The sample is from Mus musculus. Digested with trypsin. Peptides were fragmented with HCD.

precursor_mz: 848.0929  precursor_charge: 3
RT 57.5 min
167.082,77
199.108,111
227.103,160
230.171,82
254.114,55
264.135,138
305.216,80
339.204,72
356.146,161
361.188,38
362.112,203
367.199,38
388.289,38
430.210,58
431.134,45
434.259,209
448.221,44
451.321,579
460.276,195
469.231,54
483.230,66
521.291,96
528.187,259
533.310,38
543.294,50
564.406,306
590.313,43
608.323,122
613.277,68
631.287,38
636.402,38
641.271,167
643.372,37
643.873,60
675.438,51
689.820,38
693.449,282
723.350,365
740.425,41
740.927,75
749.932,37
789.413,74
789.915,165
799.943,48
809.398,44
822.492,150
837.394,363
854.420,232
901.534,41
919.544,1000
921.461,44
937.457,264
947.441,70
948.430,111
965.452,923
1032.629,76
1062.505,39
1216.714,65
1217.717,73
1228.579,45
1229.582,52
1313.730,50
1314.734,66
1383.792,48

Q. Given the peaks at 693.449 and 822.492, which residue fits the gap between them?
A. The distance between the peaks is 129.043, which fits the residue mass of glutamate (E), 129.043.

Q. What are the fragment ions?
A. y(1) +K[+304.2071] 451.321, y(2) +L 564.406, y(3) +E 693.449, y(4) +E 822.492, y(5) +P 919.544, y(5)^2 460.276, y(6) +L 1032.629, y(8) +PS 1216.714, y(11)^2 +PPS[+79.9663] 789.413, b(1) +[+304.2071]-E 434.259, b(2) +S 521.291, b(3) +S 608.323, b(4) +D 723.350, b(5) +N 837.394, b(6) +Q 965.452, b(7) +P 1062.505, y(3)-18 675.438, y(5)-18 901.534, y(9)-98^2 643.372, y(11)-98^2 740.425, b(3)-18 590.313, b(6)-18 947.441, b(6)-17 948.430, b(9)-98 1228.579, a(5) 809.398, a(6) 937.457, PE-28 internal 199.108, PE internal 227.103, PEE internal 356.146, PPS[+79.9663] internal 362.112, LPEE internal 469.231, tag ion 305.216, y(8) 13C 1217.717, b(9)-98 13C 1229.582

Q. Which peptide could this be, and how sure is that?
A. [+304.2071]-ESSDNQPPS[+79.9663]PSLPEELK[+304.2071] - almost certain

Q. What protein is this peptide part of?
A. Capping protein-inhibiting regulator of actin dynamics (Cracd, Q5PR69), residues 1068 to 1084.

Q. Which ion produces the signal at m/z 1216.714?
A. mz=1216.714; ion=y(8); description=the last 8 residues (PSLPEELK), charge 1+